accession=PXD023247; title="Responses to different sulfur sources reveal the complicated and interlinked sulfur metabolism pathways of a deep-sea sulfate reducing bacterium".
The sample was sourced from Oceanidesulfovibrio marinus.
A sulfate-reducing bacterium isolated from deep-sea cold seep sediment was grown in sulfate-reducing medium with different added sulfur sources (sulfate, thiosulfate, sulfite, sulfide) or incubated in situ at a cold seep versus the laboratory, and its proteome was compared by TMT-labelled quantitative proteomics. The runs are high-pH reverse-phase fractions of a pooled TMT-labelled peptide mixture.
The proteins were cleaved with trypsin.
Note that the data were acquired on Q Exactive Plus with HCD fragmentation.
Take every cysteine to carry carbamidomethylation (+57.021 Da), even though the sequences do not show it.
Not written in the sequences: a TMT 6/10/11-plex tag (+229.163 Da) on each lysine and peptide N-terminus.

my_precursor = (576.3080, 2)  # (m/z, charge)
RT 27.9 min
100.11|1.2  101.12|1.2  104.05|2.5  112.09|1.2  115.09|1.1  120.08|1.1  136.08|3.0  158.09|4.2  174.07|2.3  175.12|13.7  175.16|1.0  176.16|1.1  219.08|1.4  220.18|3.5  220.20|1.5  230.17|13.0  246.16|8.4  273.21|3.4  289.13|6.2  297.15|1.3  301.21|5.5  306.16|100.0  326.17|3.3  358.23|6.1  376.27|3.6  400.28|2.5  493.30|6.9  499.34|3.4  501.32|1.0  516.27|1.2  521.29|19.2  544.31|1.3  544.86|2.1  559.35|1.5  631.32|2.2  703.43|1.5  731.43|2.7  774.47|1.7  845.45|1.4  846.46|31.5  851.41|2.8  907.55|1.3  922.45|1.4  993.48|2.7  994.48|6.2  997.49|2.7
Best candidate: AGYPLDMR, 0.99
PTMs: only the fixed ones
Chemical formula: C48[13C]4H83N12[15N]O14S
Theoretical neutral mass: 1150.6008 Da
Precursor mass error: +0.6 ppm
Bond coverage: 6 of 7
Protein match: sulfate adenylyltransferase (sat, A0A6P1ZKR7)
Cleavage: one end was not made by the enzyme
What each peak is:
175.12	y1
306.16	y2
631.32	y5
851.41	y7
301.21	b1
358.23	b2
521.29	b3
731.43	b5
846.46	b6
158.09	y1-NH3
289.13	y2-NH3
273.21	a1
493.30	a3
703.43	a5
326.17	PLD internal
104.05	immonium M
112.09	immonium R-NH3
136.08	immonium Y
230.17	whole tag